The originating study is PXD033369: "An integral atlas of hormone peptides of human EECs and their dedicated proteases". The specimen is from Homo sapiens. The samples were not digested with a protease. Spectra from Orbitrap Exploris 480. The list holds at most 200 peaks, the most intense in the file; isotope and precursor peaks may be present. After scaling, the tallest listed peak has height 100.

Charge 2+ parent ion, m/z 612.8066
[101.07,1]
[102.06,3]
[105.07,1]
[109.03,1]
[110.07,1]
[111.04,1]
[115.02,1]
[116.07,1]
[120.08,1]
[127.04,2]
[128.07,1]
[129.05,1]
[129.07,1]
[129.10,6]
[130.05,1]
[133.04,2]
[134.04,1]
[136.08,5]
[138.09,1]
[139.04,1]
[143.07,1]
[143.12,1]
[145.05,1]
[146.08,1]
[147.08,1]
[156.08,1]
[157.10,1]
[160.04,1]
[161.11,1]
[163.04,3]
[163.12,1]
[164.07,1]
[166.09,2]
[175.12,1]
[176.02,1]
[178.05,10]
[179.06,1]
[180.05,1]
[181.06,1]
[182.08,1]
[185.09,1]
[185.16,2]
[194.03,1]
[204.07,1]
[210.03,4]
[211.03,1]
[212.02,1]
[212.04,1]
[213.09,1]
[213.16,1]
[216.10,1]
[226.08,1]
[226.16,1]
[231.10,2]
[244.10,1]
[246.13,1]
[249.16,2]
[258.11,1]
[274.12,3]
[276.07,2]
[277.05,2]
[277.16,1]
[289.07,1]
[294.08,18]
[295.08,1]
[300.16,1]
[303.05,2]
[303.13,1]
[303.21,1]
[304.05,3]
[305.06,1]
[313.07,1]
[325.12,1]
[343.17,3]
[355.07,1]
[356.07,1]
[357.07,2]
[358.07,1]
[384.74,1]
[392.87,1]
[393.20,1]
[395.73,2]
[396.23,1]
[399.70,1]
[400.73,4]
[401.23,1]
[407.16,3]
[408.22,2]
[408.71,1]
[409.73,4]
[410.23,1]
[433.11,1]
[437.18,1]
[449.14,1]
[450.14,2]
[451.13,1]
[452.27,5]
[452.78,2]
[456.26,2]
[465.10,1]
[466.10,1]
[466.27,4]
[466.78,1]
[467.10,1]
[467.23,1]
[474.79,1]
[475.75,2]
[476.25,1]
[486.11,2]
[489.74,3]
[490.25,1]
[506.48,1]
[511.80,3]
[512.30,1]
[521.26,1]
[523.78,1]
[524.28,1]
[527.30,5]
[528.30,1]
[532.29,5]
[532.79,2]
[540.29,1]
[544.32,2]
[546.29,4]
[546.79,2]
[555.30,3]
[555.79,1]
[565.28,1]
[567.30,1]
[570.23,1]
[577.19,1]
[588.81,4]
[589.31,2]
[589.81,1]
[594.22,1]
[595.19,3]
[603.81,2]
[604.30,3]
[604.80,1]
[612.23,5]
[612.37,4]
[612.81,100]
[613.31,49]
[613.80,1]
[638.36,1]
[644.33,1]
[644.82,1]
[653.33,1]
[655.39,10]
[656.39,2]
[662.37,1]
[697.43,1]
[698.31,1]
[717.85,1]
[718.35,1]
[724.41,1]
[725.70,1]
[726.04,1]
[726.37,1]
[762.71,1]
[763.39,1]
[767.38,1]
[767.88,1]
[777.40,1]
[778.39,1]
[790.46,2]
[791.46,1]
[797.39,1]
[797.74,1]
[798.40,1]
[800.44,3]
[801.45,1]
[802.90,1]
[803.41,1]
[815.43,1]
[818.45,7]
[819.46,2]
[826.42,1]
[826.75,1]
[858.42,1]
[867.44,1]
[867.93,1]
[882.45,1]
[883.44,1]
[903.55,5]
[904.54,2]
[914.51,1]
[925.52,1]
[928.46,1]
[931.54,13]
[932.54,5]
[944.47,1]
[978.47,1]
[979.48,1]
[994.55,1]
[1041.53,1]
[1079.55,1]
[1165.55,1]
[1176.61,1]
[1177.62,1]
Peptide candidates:
* RADLAKYIC[Carbamidomethyl]D [99%]
Modifications: carbamidomethylation on C9
Calculated mass: 1223.5969 Da
Mass error: +1.5 ppm
Share of listed intensity explained: 58%
From protein: Albumin (ALB, P02769)
Fragment annotation:
| m/z | ion |
|---|---|
| 612.81 | p++ |
| 613.31 | p++ isotope |
| 294.08 | y2 |
| 931.54 | b8 |
| 655.39 | b6 |
| 818.45 | b7 |
| 903.55 | a8 |
| 136.08 | Imm-Y |
| 932.54 | b8 isotope |
| 527.30 | b5 |
| 466.27 | b8++ |
| 409.73 | b7++ |
| 546.29 | b9++ |
| 400.73 | b7-H2O++ |
| 800.44 | b7-H2O |
| 343.17 | b3 |
| 407.16 | y3 |
| 790.46 | a7 |
| 656.39 | b6 isotope |
| 819.46 | b7 isotope |
| 133.04 | Imm-C(cam) |
| 276.07 | y2-H2O |
| 603.81 | p-H2O++ |
| 546.79 | b9++ isotope |
| 904.54 | a8 isotope |
| 456.26 | b4 |
| 401.23 | b7-H2O++ isotope |
| 801.45 | b7-H2O isotope |
| 882.45 | y7 |
| 570.23 | y4 |
| 466.78 | b8++ isotope |
| 410.23 | b7++ isotope |
| 295.08 | y2 isotope |
| 698.31 | y5 |
| 437.18 | int(YIC[Carbamidomethyl]) |
| 528.30 | b5 isotope |
| 565.28 | int(KYIC[Carbamidomethyl]) |
| 638.36 | b6-NH3 |
| 791.46 | a7 isotope |
| 300.16 | int(ADL) |
| 883.44 | y7 isotope |
| 134.04 | y1 |
| 914.51 | b8-NH3 |